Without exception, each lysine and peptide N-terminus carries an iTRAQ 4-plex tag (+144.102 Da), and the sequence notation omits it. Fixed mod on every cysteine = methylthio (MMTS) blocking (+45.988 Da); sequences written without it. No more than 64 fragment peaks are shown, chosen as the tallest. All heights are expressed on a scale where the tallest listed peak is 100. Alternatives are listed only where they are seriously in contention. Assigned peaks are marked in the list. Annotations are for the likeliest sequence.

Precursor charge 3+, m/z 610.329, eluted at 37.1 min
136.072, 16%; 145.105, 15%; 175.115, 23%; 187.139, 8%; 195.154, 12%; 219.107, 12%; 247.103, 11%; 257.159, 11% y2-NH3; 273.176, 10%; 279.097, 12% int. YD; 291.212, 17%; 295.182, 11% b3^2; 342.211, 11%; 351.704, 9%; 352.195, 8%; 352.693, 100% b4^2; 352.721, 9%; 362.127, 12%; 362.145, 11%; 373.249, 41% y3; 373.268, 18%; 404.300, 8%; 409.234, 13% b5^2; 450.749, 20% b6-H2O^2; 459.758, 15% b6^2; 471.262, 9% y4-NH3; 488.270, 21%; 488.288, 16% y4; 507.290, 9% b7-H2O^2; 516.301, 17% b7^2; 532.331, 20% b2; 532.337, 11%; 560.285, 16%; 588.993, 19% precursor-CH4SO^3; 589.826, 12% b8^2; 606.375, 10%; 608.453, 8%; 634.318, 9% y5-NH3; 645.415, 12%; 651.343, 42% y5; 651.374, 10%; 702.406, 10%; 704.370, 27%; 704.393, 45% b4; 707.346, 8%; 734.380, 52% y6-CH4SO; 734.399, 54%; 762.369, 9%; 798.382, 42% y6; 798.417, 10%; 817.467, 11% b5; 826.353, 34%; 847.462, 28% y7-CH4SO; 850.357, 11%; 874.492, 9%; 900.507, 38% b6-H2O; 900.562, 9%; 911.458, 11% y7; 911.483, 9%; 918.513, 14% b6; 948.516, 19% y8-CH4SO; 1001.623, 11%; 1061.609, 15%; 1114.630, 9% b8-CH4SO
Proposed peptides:
- KDGDLTIM(+15.99)YDVVR (very high, 99%)
PTMs: oxidation on M8; Theoretical neutral mass: 1827.9644 Da; Matched intensity: 56%; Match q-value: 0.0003; Precursor neutral mass: 1827.965 Da

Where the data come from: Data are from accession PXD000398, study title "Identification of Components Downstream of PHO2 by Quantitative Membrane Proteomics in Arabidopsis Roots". Taxon: Arabidopsis thaliana. Sample details: material: root; fraction: SCX fraction 48. Peptides were produced with trypsin as the protease. These spectra were measured on TripleTOF 5600.